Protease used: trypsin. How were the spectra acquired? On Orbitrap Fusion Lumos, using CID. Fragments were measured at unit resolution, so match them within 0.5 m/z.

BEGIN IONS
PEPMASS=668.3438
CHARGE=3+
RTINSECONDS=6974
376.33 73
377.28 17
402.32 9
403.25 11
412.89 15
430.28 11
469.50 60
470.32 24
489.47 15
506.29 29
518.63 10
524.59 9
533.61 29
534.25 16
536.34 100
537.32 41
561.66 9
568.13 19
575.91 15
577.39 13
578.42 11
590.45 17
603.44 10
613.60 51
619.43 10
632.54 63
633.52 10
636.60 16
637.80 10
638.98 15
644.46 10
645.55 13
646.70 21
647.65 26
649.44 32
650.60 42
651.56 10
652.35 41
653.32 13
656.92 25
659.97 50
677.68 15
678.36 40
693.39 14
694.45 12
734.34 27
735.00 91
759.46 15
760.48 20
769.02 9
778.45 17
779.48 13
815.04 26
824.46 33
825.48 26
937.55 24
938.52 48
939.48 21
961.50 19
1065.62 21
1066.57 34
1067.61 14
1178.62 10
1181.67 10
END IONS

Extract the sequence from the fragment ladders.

Neutral precursor mass: 2002.010 Da, from m/z 668.3438 at charge 3+.

y ladder (C-terminus first), start = water + proton (19.018):
y1 376.33: +357.31 = K(+229.16)
y2 536.34: +160.01 = C(+57.02)
y3 649.44: +113.10 = L/I
y4 778.45: +129.01 = E
y5 938.52: +160.07 = C(+57.02)
y6 1066.57: +128.05 = Q
Intact peptide (MH+) less the final y ion: 936.45 = an unread stretch

b series, N-terminal end first, starting from the mass of a proton (1.007):
b2 402.32: +401.31 = possibly A + T, or D + G, after taking off the terminal +229.16
b3 489.47: +87.15 = S
b5 693.39: +203.92 = possibly F + G, or G + M(+15.99)
b6 824.46: +131.07 = M
b7 937.55: +113.09 = L/I
b8 1065.62: +128.07 = Q

So far the sequence reads <401.31>S<203.92>MLQC(+57.02)ELC(+57.02)K(+229.16), with masses in place of the unread parts. I and L are not distinguished.

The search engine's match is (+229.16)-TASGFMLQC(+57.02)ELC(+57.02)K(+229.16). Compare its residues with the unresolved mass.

401.31 Da is (+229.16)-TA, whose residues add up to 401.248.
203.92 Da is GF, whose residues add up to 204.090.
Total: 2002.009 Da calculated, 2002.010 Da from the precursor.

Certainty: almost certain, 99%
Annotated peaks: 376.33 y1, 536.34 y2, 649.44 y3, 778.45 y4, 938.52 y5, 1066.57 y6, 590.45 y7++, 402.32 b2, 489.47 b3, 693.39 b5, 824.46 b6, 412.89 b6++, 937.55 b7, 469.50 b7++, 1065.62 b8, 613.60 b9++, 734.34 b11++, 760.48 y4-H2O, 533.61 b8++ or y6++, 377.28 y1 isotope, 537.32 y2 isotope, 939.48 y5 isotope, 1067.61 y6 isotope